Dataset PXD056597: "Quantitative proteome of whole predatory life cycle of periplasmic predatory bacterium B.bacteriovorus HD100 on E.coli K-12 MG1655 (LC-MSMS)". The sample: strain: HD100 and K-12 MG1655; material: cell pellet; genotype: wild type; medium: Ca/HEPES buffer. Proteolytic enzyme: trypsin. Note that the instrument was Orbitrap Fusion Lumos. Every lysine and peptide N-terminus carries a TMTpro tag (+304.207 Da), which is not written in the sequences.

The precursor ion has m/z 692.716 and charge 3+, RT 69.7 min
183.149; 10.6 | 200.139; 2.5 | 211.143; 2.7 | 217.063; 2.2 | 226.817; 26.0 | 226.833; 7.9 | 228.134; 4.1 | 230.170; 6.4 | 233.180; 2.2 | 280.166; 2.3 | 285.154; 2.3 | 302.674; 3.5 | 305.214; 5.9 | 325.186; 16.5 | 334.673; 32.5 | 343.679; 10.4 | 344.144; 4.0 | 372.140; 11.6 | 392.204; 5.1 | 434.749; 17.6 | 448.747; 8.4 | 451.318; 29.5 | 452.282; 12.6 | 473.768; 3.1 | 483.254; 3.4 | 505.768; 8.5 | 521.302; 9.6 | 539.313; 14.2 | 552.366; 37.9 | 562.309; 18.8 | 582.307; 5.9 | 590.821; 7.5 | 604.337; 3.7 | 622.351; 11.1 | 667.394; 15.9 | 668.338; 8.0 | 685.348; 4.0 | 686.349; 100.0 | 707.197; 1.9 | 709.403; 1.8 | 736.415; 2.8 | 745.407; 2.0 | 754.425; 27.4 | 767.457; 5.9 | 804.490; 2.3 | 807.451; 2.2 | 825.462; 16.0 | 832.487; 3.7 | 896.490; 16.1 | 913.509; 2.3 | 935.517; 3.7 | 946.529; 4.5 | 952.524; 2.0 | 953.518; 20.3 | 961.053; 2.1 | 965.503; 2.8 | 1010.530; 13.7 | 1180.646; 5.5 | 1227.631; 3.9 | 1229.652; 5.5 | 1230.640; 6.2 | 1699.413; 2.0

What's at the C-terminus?
Lysine (K).

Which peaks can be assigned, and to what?
int(PL-28) 183.149 | int(LN-28) 200.139 | int(PL) 211.143 | int(LN) 228.134 | int(NIG) 285.154 | tag ion 305.214 | int(PLN) 325.186 | y1 451.318 | b1 452.282 | b2-18 521.302 | b2 539.313 | y2 552.366 | y9-17^2 582.307 | y9^2 590.821 | b3-64 622.351 | y3 667.394 | b3-18 668.338 | b3 686.349 | y4-18 736.415 | y4 754.425 | y5-18 807.451 | y5 825.462 | b5-64 832.487 | b5 896.490 | y7-18 935.517 | b6-64 946.529 | y7 953.518 | b6 1010.530

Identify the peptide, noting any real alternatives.
FSM(ox)PLNIGAASDTK (0.99)

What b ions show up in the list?
b1, b2, b3, b5 and b6.

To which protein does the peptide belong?
Putative outer membrane protein (Bd3059, Q6MIT9), residues 387 to 400.

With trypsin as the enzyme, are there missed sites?
Count: 0.